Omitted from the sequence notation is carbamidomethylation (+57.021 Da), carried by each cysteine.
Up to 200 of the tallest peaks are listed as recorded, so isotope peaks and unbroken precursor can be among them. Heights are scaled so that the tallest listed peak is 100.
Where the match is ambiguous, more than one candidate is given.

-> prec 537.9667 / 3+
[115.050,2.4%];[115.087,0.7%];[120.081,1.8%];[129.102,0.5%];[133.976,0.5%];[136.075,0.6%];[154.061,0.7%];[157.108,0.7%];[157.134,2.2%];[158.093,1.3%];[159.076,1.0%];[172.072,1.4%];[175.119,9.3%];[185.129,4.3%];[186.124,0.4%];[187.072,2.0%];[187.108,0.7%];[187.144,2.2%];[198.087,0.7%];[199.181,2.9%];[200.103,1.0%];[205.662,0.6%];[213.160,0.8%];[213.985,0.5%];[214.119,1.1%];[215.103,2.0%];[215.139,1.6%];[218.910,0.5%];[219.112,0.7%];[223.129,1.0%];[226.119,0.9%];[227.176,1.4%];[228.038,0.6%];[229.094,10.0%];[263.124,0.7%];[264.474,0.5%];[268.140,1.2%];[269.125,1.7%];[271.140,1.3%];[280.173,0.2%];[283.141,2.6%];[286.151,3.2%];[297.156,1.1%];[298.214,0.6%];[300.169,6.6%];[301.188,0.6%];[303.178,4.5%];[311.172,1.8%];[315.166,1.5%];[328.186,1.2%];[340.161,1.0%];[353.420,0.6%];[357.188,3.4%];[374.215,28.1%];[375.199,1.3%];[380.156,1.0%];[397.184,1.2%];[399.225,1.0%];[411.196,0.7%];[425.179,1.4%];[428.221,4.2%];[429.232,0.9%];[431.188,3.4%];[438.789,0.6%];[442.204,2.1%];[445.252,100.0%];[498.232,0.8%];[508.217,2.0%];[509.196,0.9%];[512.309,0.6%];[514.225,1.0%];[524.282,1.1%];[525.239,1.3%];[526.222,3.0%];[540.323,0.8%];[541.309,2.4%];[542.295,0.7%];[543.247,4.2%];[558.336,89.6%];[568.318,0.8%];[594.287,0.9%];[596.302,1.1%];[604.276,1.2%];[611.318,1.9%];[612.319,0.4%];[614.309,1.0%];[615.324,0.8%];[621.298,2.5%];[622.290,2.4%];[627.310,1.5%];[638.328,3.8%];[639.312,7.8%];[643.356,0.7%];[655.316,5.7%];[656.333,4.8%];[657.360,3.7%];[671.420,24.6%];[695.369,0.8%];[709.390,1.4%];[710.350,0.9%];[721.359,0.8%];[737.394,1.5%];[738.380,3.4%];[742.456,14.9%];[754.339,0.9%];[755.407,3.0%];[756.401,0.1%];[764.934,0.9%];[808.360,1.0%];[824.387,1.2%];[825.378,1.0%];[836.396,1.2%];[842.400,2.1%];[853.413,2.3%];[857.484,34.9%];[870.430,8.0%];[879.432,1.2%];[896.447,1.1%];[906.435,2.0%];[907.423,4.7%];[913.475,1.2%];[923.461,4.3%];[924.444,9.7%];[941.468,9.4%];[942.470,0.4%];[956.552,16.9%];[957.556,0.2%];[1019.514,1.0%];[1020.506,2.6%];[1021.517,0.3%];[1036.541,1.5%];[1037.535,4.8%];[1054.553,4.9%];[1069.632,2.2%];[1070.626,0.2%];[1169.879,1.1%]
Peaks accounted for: 115.05 b2; 157.11 y1-H2O; 157.13 int. AL-CO; 158.09 y1-NH3; 159.08 int. DA-CO; 172.07 int. GN; 175.12 y1; 185.13 int. AL; 186.12 int. NV-CO; 187.07 int. DA; 187.11 int. VD-CO; 187.14 int. TL-CO; 199.18 int. LI-CO; 200.10 int. AQ; 213.16 int. LV; 214.12 int. NV; 215.10 int. VD; 215.14 int. TL; 223.13 y4(2+); 227.18 int. LI; 229.09 b3; 271.14 int. GNV; 286.15 y2-NH3; 297.16 int. VNT-H2O; 298.21 int. ALI; 303.18 y2; 315.17 int. VNT; 328.19 int. LVD; 357.19 y3-NH3; 374.22 y3; 399.23 int. LVDA; 425.18 b5-NH3; 428.22 y4-NH3; 429.23 int. TLVD; 442.20 b5; 445.25 y4; 525.24 b6-H2O; 526.22 b6-NH3; 541.31 y5-NH3; 543.25 b6; 558.34 y5; 638.33 b7-H2O; 639.31 b7-NH3; 656.33 b7; 671.42 y6; 737.39 b8-H2O; 738.38 b8-NH3; 742.46 y7; 755.41 b8; 853.41 b9-NH3; 857.48 y8; 870.43 b9; 913.48 a10; 923.46 b10-H2O; 924.44 b10-NH3; 941.47 b10; 942.47 b10 M+1; 956.55 y9; 957.56 y9 M+1; 1036.54 b11-H2O; 1037.54 b11-NH3; 1054.55 b11; 1069.63 y10; 1070.63 y10 M+1
ID: GGNVNTLVDALIAAQR
How sure: 99%
PTMs: none | Formula: C68H118N22O23 | Intensity explained: 83% | Cleavages seen: 13 of 15 | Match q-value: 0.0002 | Neutral mass: 1610.878 Da | Peptide ends: one end was not made by the enzyme | Residues the ladder does not order: V4-N5

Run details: The peptides result from digestion with trypsin. Spectrometer: Orbitrap Exploris 480.